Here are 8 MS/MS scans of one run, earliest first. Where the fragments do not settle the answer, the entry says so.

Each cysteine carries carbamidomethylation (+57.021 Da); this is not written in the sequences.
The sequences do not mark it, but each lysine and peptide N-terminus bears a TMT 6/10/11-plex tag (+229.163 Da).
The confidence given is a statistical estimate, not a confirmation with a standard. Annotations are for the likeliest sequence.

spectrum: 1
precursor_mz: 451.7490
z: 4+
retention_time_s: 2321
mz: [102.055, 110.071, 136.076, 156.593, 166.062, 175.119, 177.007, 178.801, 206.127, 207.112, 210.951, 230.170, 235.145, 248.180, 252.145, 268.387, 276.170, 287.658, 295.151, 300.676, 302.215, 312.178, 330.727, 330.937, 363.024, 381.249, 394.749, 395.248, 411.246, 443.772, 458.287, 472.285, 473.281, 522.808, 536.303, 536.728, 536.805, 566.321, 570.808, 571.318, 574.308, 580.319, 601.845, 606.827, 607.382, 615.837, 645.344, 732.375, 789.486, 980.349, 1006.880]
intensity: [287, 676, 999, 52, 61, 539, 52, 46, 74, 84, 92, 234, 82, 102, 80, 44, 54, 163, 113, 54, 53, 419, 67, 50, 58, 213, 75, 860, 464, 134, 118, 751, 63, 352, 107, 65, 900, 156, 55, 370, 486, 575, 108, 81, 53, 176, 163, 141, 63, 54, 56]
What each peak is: none
Proposed peptide: unidentified
Neutral mass: 1802.967 Da

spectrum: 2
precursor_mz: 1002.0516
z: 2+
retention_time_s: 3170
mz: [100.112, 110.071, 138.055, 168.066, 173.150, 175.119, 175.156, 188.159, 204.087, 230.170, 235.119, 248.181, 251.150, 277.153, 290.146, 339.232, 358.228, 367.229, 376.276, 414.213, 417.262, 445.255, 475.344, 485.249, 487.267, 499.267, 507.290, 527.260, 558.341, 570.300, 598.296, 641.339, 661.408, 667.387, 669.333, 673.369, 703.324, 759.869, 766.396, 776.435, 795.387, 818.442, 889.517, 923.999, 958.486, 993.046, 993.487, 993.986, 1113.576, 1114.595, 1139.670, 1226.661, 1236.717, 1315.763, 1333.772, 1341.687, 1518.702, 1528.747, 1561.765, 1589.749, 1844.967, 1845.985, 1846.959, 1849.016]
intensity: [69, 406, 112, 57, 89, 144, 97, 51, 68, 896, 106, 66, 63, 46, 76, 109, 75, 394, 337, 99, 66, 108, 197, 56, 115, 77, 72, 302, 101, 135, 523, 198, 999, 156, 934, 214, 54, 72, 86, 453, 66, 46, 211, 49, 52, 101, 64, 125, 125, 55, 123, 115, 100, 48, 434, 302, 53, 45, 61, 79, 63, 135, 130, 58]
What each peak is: 376.276: y1, 475.344: y2, 661.408: y4, 776.435: y5, 889.517: y6, 1139.670: y8, 1236.717: y9, 1333.772: y10, 667.387: y10++, 818.442: y13++, 367.229: b1, 527.260: b2, 598.296: b3, 669.333: b4, 1113.576: b8, 1226.661: b9, 1341.687: b10, 1315.763: y10-H2O, 339.232: a1, 499.267: a2, 570.300: a3, 641.339: a4, 993.046: parent-NH3++, 235.119: int PH, 251.150: int HL, 445.255: int PPHL, 558.341: int PPHLL, 673.369: int PPHLLN(+0.98), 110.071: immonium H, 230.170: cleaved tag
Proposed peptide: HCAAPPHLLN(+0.98)GEVK with an M+1 precursor
Confidence: very likely
Modifications: deamidation on N10; Protein: Complement factor H (CFH, A0A8C0S2A6); Neutral mass: 2002.089 Da (M+1 peak); Residues whose order the peaks leave open: H7-L8, G11-E12

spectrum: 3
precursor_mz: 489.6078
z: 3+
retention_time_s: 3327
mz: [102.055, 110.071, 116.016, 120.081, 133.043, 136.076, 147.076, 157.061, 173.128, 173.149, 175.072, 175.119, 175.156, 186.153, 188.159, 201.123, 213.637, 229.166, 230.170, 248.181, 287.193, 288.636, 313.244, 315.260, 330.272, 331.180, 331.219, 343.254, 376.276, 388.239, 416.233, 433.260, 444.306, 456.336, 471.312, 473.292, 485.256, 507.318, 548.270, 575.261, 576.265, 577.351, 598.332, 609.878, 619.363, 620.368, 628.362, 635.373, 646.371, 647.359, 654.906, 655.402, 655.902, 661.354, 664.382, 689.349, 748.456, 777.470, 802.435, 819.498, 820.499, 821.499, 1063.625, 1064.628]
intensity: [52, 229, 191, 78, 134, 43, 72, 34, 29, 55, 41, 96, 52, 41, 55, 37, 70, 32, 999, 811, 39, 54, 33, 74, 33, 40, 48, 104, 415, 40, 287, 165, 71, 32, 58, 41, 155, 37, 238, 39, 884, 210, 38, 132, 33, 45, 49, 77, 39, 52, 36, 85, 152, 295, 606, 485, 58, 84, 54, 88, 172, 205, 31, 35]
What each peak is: 376.276: y1, 577.351: y3, 664.382: y4, 777.470: y5, 287.193: b1, 416.233: b2, 576.265: b3, 689.349: b4, 802.435: b5, 473.292: y2-NH3, 646.371: y4-H2O, 647.359: y4-NH3, 388.239: a2, 548.270: a3, 661.354: a4, 102.055: immonium E, 133.043: immonium C(cam), 230.170: cleaved tag
Proposed peptide: GECIISSNK with an M+1 precursor
Confidence: near certain
Modifications: only the fixed ones; Protein: Afamin (AFM, A0A8I3NCZ8); Neutral mass: 1465.802 Da (M+1 peak); Residues whose order the peaks leave open: S7-N8

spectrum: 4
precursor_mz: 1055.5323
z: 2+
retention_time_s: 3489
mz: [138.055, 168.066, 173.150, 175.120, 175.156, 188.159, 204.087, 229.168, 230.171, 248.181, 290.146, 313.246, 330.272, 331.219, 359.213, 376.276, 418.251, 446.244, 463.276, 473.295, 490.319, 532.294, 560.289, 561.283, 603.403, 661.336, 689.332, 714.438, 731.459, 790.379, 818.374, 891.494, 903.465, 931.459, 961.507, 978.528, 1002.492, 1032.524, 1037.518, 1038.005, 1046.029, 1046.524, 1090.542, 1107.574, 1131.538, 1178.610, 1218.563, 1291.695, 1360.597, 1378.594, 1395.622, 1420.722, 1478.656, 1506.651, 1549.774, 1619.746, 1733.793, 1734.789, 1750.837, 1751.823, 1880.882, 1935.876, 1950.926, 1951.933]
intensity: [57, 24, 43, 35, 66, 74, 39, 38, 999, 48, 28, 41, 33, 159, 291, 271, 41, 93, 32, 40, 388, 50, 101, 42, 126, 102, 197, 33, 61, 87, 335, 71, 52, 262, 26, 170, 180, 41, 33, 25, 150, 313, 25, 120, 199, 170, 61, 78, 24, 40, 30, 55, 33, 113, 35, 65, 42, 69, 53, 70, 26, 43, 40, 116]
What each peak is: 376.276: y1, 490.319: y2, 603.403: y3, 731.459: y4, 891.494: y5, 978.528: y6, 1107.574: y7, 1178.610: y8, 1291.695: y9, 1420.722: y10, 1549.774: y11, 1750.837: y13, 359.213: b1, 446.244: b2, 560.289: b3, 689.332: b4, 818.374: b5, 931.459: b6, 1002.492: b7, 1131.538: b8, 1218.563: b9, 1378.594: b10, 1506.651: b11, 1619.746: b12, 1733.793: b13, 473.295: y2-NH3, 714.438: y4-NH3, 961.507: y6-NH3, 1090.542: y7-NH3, 1360.597: b10-H2O, 331.219: a1, 418.251: a2, 532.294: a3, 661.336: a4, 790.379: a5, 903.465: a6, 1478.656: a11, 1046.029: parent-H2O++, 1046.524: parent-NH3++, 230.171: cleaved tag, 1734.789: b13 isotope
Proposed peptide: ESNEELAESCQINK with an M+1 precursor
Confidence: near certain
Modifications: only the fixed ones; Neutral mass: 2109.050 Da (M+1 peak); Residues whose order the peaks leave open: none

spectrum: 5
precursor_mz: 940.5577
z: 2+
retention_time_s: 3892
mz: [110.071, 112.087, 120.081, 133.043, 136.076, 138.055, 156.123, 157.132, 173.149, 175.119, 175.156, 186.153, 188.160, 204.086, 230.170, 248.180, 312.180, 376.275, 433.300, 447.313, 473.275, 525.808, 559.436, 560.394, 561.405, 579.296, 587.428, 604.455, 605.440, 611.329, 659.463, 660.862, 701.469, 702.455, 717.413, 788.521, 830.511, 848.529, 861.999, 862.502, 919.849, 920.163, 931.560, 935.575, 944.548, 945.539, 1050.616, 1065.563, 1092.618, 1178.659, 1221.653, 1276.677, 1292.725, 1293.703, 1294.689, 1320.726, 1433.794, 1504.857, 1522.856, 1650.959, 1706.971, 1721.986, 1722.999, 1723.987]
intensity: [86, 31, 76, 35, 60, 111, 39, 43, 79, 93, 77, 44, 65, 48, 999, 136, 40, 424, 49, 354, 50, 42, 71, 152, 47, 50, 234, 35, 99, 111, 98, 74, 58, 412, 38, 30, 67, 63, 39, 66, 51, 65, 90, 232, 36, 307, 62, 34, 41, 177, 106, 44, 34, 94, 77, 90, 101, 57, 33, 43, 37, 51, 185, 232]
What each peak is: 376.275: y1, 447.313: y2, 560.394: y3, 659.463: y4, 788.521: y5, 935.575: y6, 1050.616: y7, 525.808: y7++, 1293.703: y9, 587.428: b1, 701.469: b2, 830.511: b3, 945.539: b4, 1092.618: b5, 1221.653: b6, 611.329: b6++, 1320.726: b7, 660.862: b7++, 1433.794: b8, 717.413: b8++, 1504.857: b9, 1276.677: y9-NH3, 559.436: a1, 1292.725: a7, 931.560: parent-H2O++, 120.081: immonium F, 230.170: cleaved tag
Proposed peptide: KNEN(+0.98)FEVIAK
Confidence: likely
Alternative assignments: KN(+0.98)ENFEVIAK (long shot)
Protein: Complement C3 (C3, A0A8C0NYP3); Neutral mass: 1879.101 Da

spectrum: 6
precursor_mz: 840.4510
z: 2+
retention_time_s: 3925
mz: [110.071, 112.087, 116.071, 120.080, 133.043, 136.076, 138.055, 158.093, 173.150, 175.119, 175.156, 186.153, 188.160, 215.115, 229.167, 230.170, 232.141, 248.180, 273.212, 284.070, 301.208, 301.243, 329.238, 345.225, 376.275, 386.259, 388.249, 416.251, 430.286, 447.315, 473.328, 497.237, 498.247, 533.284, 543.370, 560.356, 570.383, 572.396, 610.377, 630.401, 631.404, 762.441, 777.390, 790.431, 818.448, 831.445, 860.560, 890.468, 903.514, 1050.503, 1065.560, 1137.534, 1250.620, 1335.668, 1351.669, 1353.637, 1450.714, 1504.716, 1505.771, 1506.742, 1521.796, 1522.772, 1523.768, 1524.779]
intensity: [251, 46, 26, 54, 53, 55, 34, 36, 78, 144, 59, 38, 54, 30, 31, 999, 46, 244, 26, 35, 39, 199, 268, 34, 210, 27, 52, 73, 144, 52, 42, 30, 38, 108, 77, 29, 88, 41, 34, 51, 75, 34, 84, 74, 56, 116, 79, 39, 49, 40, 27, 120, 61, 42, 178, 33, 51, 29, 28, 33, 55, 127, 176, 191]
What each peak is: 175.119: y1, 232.141: y2, 345.225: y3, 777.390: y8, 890.468: y9, 1050.503: y10, 1137.534: y11, 1250.620: y12, 1351.669: y13, 329.238: b1, 430.286: b2, 543.370: b3, 630.401: b4, 790.431: b5, 903.514: b6, 1335.668: b11, 1505.771: b13, 158.093: y1-NH3, 215.115: y2-NH3, 301.243: a1, 762.441: a5, 831.445: parent-H2O++, 112.087: immonium R-NH3, 133.043: immonium C(cam), 230.170: cleaved tag
Proposed peptide: VTISCLGSSSNIGR
Confidence: likely
Neutral mass: 1678.887 Da

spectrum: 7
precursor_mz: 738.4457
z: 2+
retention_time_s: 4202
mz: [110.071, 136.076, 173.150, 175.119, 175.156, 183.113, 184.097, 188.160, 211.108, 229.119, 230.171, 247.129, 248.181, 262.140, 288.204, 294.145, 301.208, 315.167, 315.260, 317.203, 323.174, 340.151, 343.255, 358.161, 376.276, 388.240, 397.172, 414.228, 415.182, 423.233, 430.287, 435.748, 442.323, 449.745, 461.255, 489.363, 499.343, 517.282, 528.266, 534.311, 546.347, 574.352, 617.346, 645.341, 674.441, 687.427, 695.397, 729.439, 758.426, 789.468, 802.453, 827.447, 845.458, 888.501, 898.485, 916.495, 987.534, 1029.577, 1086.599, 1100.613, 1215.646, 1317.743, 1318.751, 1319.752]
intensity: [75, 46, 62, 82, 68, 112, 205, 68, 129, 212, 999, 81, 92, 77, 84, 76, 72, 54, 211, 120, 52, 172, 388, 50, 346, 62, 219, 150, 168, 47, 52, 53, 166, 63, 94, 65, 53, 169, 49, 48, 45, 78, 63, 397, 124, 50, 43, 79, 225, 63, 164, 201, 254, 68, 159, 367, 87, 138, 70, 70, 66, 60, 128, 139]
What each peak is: 376.276: y1, 489.363: y2, 674.441: y4, 789.468: y5, 317.203: b1, 461.255: b3, 687.427: b5, 802.453: b6, 916.495: b7, 987.534: b8, 1100.613: b9, 898.485: b7-H2O, 888.501: a7, 729.439: parent-H2O++, 230.171: cleaved tag
Proposed peptide: SGSLLN(+0.98)NAIK
Confidence: near certain
Modifications: deamidation on N6; Precursor error: +0.5 ppm; Neutral mass: 1474.877 Da; Residues whose order the peaks leave open: G2-S3

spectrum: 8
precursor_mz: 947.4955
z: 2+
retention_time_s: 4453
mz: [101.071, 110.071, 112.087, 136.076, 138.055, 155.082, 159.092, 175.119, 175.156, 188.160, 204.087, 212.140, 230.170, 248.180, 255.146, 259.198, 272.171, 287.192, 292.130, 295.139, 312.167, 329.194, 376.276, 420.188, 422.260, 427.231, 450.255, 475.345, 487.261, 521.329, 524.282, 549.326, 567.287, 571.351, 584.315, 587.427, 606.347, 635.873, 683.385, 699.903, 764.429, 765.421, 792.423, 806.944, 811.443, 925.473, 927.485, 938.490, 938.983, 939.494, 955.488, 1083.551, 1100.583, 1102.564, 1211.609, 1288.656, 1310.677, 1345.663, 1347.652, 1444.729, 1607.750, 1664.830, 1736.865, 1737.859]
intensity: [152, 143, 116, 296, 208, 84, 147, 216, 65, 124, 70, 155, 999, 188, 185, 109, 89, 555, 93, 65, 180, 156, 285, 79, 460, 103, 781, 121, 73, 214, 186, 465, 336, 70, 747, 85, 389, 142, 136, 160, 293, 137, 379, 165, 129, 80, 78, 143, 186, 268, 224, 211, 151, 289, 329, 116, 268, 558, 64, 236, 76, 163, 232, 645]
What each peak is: 175.119: y1, 272.171: y2, 329.194: y3, 487.261: y5, 584.315: y6, 683.385: y7, 811.443: y8, 939.494: y9, 1102.564: y10, 1288.656: y11, 1345.663: y12, 1444.729: y13, 287.192: b1, 450.255: b2, 549.326: b3, 606.347: b4, 792.423: b5, 955.488: b6, 1083.551: b7, 1211.609: b8, 1310.677: b9, 255.146: y2-NH3, 312.167: y3-NH3, 567.287: y6-NH3, 259.198: a1, 422.260: a2, 521.329: a3, 764.429: a5, 938.490: parent-H2O++, 938.983: parent-NH3++, 155.082: int PG, 292.130: int YQ, 420.188: int YQQ, 101.071: immonium Q, 112.087: immonium R-NH3, 136.076: immonium Y, 159.092: immonium W, 230.170: cleaved tag
Proposed peptide: GYVGWYQQVPGTGPR
Confidence: likely
Neutral mass: 1892.976 Da

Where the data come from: Taxon: Canis lupus. Proteins were proteolysed with trypsin. The measurements were made on Q Exactive.